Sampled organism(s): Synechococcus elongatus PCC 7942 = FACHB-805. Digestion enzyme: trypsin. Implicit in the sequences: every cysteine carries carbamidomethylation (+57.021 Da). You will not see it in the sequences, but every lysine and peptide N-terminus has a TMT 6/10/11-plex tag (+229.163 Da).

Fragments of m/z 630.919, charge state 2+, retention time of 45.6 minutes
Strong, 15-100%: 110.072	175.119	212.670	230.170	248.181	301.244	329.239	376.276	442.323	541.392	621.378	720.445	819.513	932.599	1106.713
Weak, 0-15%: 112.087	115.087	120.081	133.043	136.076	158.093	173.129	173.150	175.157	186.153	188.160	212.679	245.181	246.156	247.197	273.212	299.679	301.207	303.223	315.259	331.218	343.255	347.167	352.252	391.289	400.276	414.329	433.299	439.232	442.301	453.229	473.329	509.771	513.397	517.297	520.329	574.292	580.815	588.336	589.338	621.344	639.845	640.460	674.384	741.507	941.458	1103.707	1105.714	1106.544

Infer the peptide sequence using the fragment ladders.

Precursor: m/z 630.919; charge: 2+; neutral mass: 1259.823 Da.

y series, read from the C-terminus, beginning at water plus a proton (19.018):
y1 376.276: +357.258 = K(+229.16)
y2 433.299: +57.023 = G
y3 520.329: +87.030 = S
y4 621.378: +101.049 = T
y5 720.445: +99.067 = V
y6 819.513: +99.068 = V
y7 932.599: +113.086 = L/I
Remaining mass between the last y ion and MH+: 328.23 = V with the terminal +229.16

b series (read from the N-terminus; start 1.007, a proton):
b1 329.239: +328.232 = V with the terminal +229.16
b2 442.323: +113.084 = L/I
b3 541.392: +99.069 = V
b4 640.460: +99.068 = V
b5 741.507: +101.047 = T
Interval from the last b ion to the full peptide (MH+ less H2O): 501.31 = a gap (residues unknown)

VIVVTSGK matches; calculated mass 1259.822 Da. These steps cannot tell L from I.

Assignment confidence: confident, 99%
Assigned peaks: 376.276 (y1), 433.299 (y2), 520.329 (y3), 621.378 (y4), 720.445 (y5), 819.513 (y6), 932.599 (y7), 329.239 (b1), 442.323 (b2), 541.392 (b3), 640.460 (b4), 741.507 (b5), 301.244 (a1), 414.329 (a2), 513.397 (a3), 230.170 (cleaved tag)